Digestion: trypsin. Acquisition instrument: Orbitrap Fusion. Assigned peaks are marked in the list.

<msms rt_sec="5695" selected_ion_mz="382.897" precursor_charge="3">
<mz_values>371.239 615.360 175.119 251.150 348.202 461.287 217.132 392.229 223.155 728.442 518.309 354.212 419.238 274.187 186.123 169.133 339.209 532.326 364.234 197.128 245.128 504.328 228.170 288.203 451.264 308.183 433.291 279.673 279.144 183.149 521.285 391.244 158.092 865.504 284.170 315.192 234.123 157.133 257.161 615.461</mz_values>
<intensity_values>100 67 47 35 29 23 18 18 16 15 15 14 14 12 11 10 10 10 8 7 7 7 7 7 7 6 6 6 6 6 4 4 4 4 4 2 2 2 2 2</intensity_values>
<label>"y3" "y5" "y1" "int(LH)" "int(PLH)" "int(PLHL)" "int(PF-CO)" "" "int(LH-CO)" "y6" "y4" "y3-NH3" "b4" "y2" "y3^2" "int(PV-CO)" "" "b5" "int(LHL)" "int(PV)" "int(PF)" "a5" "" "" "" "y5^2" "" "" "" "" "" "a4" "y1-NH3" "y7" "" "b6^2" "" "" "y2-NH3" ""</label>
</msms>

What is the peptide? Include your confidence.
  APLHLPFPVR (prob. 99%)

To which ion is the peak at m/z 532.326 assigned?
The signal at m/z 532.326 corresponds to b5, namely the first 5 residues (APLHL), charge 1+.

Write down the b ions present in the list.
b4, b5 and b6.